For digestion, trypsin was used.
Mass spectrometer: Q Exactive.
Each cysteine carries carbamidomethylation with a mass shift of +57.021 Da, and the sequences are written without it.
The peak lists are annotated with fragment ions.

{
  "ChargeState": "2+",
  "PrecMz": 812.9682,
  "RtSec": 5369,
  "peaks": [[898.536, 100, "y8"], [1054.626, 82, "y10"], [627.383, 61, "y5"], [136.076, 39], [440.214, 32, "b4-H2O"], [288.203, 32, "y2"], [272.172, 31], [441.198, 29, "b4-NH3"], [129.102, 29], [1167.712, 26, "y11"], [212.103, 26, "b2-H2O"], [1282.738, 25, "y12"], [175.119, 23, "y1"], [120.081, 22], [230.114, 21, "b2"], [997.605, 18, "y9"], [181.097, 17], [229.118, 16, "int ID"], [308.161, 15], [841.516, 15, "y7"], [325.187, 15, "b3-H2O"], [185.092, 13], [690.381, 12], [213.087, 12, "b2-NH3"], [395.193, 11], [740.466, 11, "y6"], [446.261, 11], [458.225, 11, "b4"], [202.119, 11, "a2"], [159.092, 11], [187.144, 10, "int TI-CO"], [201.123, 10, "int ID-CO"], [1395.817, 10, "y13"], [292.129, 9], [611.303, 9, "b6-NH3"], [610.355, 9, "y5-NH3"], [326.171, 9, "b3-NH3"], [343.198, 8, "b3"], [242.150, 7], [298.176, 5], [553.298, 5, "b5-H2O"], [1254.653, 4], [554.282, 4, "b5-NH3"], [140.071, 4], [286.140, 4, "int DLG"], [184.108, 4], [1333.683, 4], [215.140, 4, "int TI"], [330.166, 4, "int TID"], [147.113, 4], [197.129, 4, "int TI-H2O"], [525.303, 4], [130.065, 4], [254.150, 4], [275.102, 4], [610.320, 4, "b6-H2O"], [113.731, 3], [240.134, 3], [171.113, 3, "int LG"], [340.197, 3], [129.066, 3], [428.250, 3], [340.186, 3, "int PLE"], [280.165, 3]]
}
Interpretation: QTIDLGVGTIPLEIR - 0.99
Mods: none; Elemental formula: C72H125N19O23; Monoisotopic mass: 1623.9196 Da; Matched intensity: 70%; Bond coverage: 11 of 14; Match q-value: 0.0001; Order not shown by the fragments: Q1-T2, P11-E13